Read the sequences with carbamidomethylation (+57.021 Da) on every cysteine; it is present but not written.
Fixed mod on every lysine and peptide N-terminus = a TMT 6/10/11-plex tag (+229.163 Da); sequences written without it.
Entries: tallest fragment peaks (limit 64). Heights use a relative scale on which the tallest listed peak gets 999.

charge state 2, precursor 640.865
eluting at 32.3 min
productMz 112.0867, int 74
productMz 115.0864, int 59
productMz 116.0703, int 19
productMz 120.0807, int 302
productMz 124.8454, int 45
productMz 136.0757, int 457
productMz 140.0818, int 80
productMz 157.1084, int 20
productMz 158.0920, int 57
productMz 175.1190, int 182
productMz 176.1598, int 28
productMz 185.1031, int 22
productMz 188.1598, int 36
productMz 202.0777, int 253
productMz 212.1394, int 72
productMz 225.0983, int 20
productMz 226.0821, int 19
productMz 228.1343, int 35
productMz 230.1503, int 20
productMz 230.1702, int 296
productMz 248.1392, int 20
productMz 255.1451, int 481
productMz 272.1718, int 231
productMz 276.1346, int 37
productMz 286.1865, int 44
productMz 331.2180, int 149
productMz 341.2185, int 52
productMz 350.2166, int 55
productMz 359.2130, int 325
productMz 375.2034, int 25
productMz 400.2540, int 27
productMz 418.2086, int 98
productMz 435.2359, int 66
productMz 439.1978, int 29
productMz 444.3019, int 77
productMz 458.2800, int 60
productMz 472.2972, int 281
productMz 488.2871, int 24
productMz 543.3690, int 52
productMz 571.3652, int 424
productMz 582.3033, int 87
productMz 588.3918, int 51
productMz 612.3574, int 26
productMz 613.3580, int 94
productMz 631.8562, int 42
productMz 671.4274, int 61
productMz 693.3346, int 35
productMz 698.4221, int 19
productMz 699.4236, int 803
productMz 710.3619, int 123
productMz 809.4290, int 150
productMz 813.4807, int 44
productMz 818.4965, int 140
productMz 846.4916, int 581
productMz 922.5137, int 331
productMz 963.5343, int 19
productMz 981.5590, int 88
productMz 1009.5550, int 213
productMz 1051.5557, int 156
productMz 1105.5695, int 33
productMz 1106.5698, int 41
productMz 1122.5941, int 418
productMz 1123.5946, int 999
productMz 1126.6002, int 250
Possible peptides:
1. ELVQFYPR - very high
Elemental formula: C58[13C]4H94N13[15N]O15
Calculated mass: 1279.7128 Da
Backbone bonds with an ion: 7 of 7
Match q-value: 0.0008
Fragment matches: 175.1190: y1, 272.1718: y2, 435.2359: y3, 582.3033: y4, 710.3619: y5, 809.4290: y6, 922.5137: y7, 359.2130: b1, 472.2972: b2, 571.3652: b3, 699.4236: b4, 846.4916: b5, 1009.5550: b6, 157.1084: y1-18, 158.0920: y1-17, 255.1451: y2-17, 418.2086: y3-17, 693.3346: y5-17, 331.2180: a1, 444.3019: a2, 543.3690: a3, 671.4274: a4, 818.4965: a5, 981.5590: a6, 631.8562: p-18^2, 228.1343: VQ internal, 248.1392: QF-28 internal, 276.1346: QF internal, 341.2185: LVQ internal, 375.2034: VQF internal, 439.1978: QFY internal, 488.2871: LVQF internal, 112.0867: immonium R-17, 120.0807: immonium F, 136.0757: immonium Y, 230.1702: cleaved tag

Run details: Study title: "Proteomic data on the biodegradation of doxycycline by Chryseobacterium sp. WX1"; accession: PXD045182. The specimen is from Chryseobacterium sp. P567. Experimental condition: strain: WX1; material: cells; time: 24 h; medium: doxycycline degradation medium. The peptides come from proteins digested with trypsin. Instrument and fragmentation method: Orbitrap Exploris 480, HCD.